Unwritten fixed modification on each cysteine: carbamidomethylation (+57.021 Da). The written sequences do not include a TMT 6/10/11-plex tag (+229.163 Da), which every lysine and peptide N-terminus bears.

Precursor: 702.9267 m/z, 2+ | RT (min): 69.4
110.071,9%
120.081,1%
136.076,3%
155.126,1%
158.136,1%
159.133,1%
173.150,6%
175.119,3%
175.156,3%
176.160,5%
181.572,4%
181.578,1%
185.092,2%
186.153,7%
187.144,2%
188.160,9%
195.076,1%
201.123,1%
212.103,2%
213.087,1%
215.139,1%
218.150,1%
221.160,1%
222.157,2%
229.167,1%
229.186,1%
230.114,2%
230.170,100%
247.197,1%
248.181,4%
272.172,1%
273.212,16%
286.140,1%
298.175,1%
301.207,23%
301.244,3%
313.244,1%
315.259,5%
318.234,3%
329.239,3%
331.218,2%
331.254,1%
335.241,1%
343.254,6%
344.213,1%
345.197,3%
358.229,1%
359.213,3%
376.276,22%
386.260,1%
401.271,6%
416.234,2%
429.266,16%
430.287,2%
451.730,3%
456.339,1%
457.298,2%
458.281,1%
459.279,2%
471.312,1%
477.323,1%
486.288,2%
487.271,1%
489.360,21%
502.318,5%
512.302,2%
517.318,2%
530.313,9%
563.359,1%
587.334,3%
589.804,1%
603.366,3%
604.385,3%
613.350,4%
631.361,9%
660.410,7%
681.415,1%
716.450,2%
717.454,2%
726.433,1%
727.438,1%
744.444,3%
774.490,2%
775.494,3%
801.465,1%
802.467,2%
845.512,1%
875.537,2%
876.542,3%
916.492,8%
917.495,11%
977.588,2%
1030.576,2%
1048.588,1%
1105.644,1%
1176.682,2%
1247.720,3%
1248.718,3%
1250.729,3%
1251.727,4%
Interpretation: AQTTLGDLK, near certain, 99%
Modified residues: only the fixed ones; Molecular formula: C56[13C]8H111N13[15N]2O19; Calculated mass: 1403.8390 Da; Mass error: -0.1 ppm; Explained intensity: 57%; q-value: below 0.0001; From protein: Complexin-3 (Cplx3, Q8R1B5); Taxon: Mus musculus; Measured neutral mass: 1403.839 Da; Order not shown by the fragments: none
Peak identities: y1 at 376.276, y2 at 489.360, y3 at 604.385, y5 at 774.490, y6 at 875.537, b1 at 301.207, b2 at 429.266, b3 at 530.313, b4 at 631.361, b5 at 744.444, b6 at 801.465, b7 at 916.492, b3-H2O at 512.302, b4-H2O at 613.350, b5-H2O at 726.433, a1 at 273.212, a2 at 401.271, a3 at 502.318, a4 at 603.366, a5 at 716.450, LGD internal at 286.140, cleaved tag at 230.170

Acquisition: Derived from Mus musculus. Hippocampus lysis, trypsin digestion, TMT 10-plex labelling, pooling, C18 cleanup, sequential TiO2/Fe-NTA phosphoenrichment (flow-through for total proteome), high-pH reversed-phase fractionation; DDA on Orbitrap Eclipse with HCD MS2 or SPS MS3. Digest: trypsin. Acquisition details: instrument Orbitrap Eclipse, fragmentation HCD.